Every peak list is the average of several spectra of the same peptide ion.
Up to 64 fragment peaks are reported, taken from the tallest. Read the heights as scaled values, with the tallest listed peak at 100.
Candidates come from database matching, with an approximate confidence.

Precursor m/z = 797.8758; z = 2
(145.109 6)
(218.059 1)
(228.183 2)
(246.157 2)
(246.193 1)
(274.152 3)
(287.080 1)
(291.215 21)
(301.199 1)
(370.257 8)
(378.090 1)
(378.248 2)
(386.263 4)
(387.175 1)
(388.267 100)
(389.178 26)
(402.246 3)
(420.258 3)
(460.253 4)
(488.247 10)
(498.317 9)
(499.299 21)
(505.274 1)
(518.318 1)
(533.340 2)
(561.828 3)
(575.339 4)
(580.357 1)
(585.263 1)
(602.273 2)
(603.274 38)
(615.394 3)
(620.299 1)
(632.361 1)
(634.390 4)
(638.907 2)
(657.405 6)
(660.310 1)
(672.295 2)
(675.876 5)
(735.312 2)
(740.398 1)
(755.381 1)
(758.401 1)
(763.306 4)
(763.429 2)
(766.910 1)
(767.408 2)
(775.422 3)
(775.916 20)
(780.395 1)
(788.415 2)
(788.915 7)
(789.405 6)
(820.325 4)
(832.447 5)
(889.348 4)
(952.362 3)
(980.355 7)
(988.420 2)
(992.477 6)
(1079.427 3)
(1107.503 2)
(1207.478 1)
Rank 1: [+144.1021]-EDVDC[+57.0215]GC[+57.0215]VQPK[+144.1021] [99%]
Chemical formula: C59[13C]6H107N17[15N]2O23S2
Theoretical neutral mass: 1593.7371 Da
Share of listed intensity explained: 74%
Backbone bonds with an ion: 10 of 10
Order not fixed by the main ion series: none
Fragment ions:
(145.109 6) [intact tag]
(218.059 1) [int. C[+57.0215]G]
(228.183 2) [unassigned]
(246.157 2) [a1]
(246.193 1) [unassigned]
(274.152 3) [b1]
(287.080 1) [unassigned]
(291.215 21) [y1]
(301.199 1) [unassigned]
(370.257 8) [y2-H2O]
(378.090 1) [int. C[+57.0215]GC[+57.0215]]
(378.248 2) [unassigned]
(386.263 4) [unassigned]
(387.175 1) [unassigned]
(388.267 100) [y2]
(389.178 26) [b2]
(402.246 3) [unassigned]
(420.258 3) [unassigned]
(460.253 4) [a3]
(488.247 10) [b3]
(498.317 9) [y3-H2O]
(499.299 21) [y3-NH3]
(505.274 1) [unassigned]
(518.318 1) [unassigned]
(533.340 2) [unassigned]
(561.828 3) [unassigned]
(575.339 4) [unassigned]
(580.357 1) [unassigned]
(585.263 1) [b4-H2O]
(602.273 2) [unassigned]
(603.274 38) [b4]
(615.394 3) [y4]
(620.299 1) [unassigned]
(632.361 1) [unassigned]
(634.390 4) [unassigned]
(638.907 2) [unassigned]
(657.405 6) [unassigned]
(660.310 1) [unassigned]
(672.295 2) [unassigned]
(675.876 5) [unassigned]
(735.312 2) [a5]
(740.398 1) [unassigned]
(755.381 1) [unassigned]
(758.401 1) [y5-NH3]
(763.306 4) [b5]
(763.429 2) [unassigned]
(766.910 1) [unassigned]
(767.408 2) [unassigned]
(775.422 3) [y5]
(775.916 20) [unassigned]
(780.395 1) [unassigned]
(788.415 2) [unassigned]
(788.915 7) [unassigned]
(789.405 6) [unassigned]
(820.325 4) [b6]
(832.447 5) [y6]
(889.348 4) [unassigned]
(952.362 3) [a7]
(980.355 7) [b7]
(988.420 2) [unassigned]
(992.477 6) [y7]
(1079.427 3) [b8]
(1107.503 2) [y8]
(1207.478 1) [b9]

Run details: The biological material was derived from Plasmodium falciparum. The fragmentation method was HCD.